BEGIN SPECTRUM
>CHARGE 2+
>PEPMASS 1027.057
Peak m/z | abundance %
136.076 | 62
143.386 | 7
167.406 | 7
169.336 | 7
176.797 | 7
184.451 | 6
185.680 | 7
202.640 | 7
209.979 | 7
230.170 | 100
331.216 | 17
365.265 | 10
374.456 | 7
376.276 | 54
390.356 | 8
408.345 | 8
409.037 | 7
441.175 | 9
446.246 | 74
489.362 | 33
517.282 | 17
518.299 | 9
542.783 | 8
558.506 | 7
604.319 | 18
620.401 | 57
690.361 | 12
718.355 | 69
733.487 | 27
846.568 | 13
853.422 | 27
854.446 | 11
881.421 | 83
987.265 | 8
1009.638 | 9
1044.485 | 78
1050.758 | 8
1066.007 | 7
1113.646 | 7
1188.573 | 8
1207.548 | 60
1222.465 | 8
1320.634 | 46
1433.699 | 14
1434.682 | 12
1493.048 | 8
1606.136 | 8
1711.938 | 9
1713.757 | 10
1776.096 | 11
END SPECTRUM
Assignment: (+229.16)-TDASNYYYLIMLK(+229.16) - 0.99
Monoisotopic mass: 2052.1007 Da
Bonds covered: 12 of 12
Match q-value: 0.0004
Protein: Anillin (Anln, Q8K298)
Residues whose order the peaks leave open: none
Peak identities:
tag ion 230.170
b6 881.421
b7 1044.485
b2 446.246
b5 718.355
imm Y 136.076
b8 1207.548
y3 620.401
y1 376.276
b9 1320.634
y2 489.362
a6 853.422
y4 733.487
b4 604.319
b1 331.216
b3 517.282
y5 846.568
a5 690.361
y6 1009.638
internal NYY 441.175

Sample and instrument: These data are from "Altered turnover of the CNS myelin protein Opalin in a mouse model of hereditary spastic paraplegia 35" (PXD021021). The sample was obtained from Mus musculus. Recorded for this sample: material: brain myelin; mixed conditions: wild type and FA2H knockout at 6, 13 and 17 months. The proteins had been digested by trypsin. Mass spectrometer used: LTQ Orbitrap Velos. Note that fragments of known charge are reported as if singly charged.